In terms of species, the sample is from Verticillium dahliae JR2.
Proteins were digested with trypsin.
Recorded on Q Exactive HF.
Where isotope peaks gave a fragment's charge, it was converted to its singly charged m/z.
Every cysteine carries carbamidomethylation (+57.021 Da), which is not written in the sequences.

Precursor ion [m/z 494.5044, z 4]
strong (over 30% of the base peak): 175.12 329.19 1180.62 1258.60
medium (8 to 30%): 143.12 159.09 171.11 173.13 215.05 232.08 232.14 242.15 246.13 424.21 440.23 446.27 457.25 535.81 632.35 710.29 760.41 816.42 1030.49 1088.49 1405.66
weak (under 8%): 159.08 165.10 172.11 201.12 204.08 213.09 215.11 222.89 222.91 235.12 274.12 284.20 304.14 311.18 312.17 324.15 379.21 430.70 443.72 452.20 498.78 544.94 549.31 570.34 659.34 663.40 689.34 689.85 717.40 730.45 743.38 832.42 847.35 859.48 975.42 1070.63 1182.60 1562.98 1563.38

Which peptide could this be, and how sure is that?
AVIQHPSHCLDFLQPGR
Confidence: secure
Other contenders: -

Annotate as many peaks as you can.
329.19 = y3, 1258.60 = b11, 175.12 = y1, 246.13 = int CL-28, 143.12 = a2, 440.23 = y4-17, 171.11 = b2, 457.25 = y4, 710.29 = int PSHCLD, 242.15 = int IQ, 232.14 = y2, 1030.49 = b9, 1405.66 = b12, 235.12 = int HP, 165.10 = y3^2, 549.31 = b5, 717.40 = y6, 379.21 = int IQH, 312.17 = y3-17, 570.34 = y5, 274.12 = int CL, 284.20 = b3, 215.11 = y2-17, 311.18 = y3-18